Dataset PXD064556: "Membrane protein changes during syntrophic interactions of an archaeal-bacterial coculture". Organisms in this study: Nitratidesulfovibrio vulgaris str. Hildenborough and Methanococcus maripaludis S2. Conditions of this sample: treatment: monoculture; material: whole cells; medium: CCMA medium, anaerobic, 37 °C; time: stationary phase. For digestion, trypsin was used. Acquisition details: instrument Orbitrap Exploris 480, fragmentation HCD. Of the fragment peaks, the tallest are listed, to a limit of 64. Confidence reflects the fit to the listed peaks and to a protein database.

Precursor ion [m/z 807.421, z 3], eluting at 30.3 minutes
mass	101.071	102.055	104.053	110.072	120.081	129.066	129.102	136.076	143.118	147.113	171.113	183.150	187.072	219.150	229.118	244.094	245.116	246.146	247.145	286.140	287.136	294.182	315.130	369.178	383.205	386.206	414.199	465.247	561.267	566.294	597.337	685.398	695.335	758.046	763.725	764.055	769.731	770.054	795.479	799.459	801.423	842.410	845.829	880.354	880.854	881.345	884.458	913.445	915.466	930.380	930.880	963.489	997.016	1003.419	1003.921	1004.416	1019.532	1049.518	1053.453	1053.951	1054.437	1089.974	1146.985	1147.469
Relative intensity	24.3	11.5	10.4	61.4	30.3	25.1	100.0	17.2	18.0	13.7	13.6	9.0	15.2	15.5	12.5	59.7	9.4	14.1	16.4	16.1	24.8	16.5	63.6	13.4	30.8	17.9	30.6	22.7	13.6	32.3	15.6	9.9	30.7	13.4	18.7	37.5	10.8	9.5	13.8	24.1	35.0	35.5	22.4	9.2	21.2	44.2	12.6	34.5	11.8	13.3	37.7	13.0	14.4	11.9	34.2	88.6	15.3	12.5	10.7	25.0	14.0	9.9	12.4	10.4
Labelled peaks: 102.06 -> a1+; 104.05 -> imm M; 110.07 -> imm H; 136.08 -> imm Y; 187.07 -> b2+; 229.12 -> y2-NH3+; 246.15 -> y2+; 383.21 -> y3+; 795.48 -> y7+; 801.42 -> p-H2O+++; 913.45 -> b16++; 915.47 -> y16++; 997.02 -> y17++; 1019.53 -> b18++; 1049.52 -> b9+
Best candidate: EGIKYTVEEMSETKTVVIHNI
Assignment confidence: good, 90%
Elemental formula: C106H174N26O36S; Monoisotopic mass: 2419.2305 Da; Intensity explained: 21%; Bond coverage: 8 of 20; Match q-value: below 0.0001; Protein match: Lactaldehyde dehydrogenase (MMP1487, Q6LX65); Position in protein: 445-465; Taxon: Methanococcus maripaludis; Neutral mass: 2419.241 Da